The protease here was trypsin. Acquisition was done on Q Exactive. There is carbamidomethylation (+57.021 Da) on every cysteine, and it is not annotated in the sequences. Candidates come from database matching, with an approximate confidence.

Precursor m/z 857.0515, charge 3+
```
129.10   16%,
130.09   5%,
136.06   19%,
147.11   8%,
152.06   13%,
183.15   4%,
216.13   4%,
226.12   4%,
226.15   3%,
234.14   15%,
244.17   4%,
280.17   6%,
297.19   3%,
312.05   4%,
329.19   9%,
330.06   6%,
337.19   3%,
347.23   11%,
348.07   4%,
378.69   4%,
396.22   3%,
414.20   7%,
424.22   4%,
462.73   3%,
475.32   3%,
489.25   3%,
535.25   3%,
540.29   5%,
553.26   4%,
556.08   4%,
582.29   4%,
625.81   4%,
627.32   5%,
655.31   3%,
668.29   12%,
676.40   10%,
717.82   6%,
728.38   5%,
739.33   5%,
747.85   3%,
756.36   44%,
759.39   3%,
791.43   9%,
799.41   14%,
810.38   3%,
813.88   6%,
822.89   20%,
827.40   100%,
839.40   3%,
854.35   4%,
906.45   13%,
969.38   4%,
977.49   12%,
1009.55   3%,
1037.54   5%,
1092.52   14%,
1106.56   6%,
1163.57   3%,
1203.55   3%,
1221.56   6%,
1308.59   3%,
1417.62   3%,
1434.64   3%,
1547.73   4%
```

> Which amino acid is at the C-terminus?
Lysine, written K.

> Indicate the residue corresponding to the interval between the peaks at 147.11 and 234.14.
The residue mass of serine (S) is 87.03, which matches the gap of 87.03.

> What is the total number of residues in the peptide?
It has 24 residues.

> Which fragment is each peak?
y1 +K 147.11
y2 +S 234.14
y3 +L 347.23
y4 +K 475.32
y6 +SN 676.40
y7 +D 791.43
y8 +D 906.45
y9 +A 977.49
y9 2+ 489.25
y10 +D 1092.52
y11 +E 1221.56
y12 +S 1308.59
b3 +TAR 329.19
b5 +PN 540.29
b6 +S 627.32
b7 +E 756.36
b7 2+ 378.69
b8 +A 827.40
b8 2+ 414.20
b9 2+ +P 462.73
b10 +L 1037.54
y1-H2O 129.10
y1-NH3 130.09
y2-H2O 216.13
y11-H2O 1203.55
y14-H3PO4 1434.64
y14-H3PO4 2+ 717.82
y15-H3PO4 1547.73
y16-H3PO4 2+ 822.89
b8-NH3 810.38
b11-H3PO4 1106.56
b12-H3PO4 2+ 582.29
b13-H3PO4 2+ 625.81
b15-H3PO4 2+ 747.85
a8 799.41
a10 1009.55

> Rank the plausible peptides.
1. TARPNSEAPLS(+79.97)GSEDADDSNKLSK (high, 98%)

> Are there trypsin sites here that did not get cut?
Missed sites: 1, after K21.

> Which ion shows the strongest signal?
Peak m/z 827.40 -> b8: the first 8 residues (TARPNSEA), charge 1+.

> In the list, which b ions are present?
b3, b5, b6, b7, b8, b9 and b10.

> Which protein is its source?
Eukaryotic translation initiation factor 5B (Eif5b, Q05D44), residues 127 to 150.